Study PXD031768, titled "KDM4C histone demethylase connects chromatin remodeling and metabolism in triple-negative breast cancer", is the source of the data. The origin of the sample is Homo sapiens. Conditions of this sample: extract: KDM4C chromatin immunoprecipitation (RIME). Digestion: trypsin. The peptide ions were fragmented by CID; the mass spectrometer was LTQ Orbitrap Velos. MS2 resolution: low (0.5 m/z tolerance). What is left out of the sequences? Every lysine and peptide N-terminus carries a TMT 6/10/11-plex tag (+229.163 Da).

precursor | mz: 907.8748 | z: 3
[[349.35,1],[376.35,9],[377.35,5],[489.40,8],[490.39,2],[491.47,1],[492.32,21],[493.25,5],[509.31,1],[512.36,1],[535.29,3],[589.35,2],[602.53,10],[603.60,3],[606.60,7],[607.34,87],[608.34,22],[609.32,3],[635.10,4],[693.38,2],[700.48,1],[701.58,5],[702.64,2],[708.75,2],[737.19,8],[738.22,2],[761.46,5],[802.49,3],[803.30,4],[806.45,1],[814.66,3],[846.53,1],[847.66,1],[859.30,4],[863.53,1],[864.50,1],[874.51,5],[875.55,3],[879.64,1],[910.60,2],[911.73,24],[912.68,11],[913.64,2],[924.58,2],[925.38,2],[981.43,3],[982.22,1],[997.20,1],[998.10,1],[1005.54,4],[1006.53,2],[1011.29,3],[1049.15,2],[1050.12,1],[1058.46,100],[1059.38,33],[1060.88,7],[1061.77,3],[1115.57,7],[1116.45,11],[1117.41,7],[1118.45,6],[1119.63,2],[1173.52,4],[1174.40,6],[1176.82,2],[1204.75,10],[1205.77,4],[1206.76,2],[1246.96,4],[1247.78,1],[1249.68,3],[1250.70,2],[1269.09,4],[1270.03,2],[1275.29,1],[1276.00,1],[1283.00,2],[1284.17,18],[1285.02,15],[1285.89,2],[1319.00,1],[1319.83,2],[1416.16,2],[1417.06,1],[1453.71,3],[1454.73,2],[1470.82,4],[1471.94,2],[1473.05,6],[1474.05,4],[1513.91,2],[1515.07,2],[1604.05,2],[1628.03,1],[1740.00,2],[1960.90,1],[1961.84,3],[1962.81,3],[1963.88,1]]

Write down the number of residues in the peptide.
Residue count: 18.

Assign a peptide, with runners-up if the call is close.
FDDPGLMLMGFKPLVLLK [0.99]

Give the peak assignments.
y1 (376.35) | y2 (489.40) | y2 iso1 (490.39) | b2 (492.32) | b2 iso1 (493.25) | y3 (602.53) | y3 iso1 (603.60) | b3 (607.34) | b3 iso1 (608.34) | y7(2+) (635.10) | y4 (701.58) | y4 iso1 (702.64) | y8(2+) (708.75) | y9(2+) (737.19) | b5 (761.46) | y10(2+) (802.49) | y5 (814.66) | y11(2+) (859.30) | b6 (874.51) | b6 iso1 (875.55) | y6 (911.73) | y6 iso1 (912.68) | y13(2+) (981.43) | b7 (1005.54) | b7 iso1 (1006.53) | b14(2+) (1011.29) | y15(2+) (1058.46) | b15(2+) (1060.88) | b9 (1249.68) | b9 iso1 (1250.70) | y7 (1269.09) | y7 iso1 (1270.03) | b11 (1453.71) | b11 iso1 (1454.73) | y9 (1473.05) | y9 iso1 (1474.05) | y10 (1604.05)

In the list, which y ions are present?
y1, y2, y3, y4, y5, y6, y7, y8, y9, y10, y11, y13 and y15.

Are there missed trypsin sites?
No, none.

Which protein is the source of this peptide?
X-ray repair cross-complementing protein 6 (XRCC6, P12956), residues 340 to 357.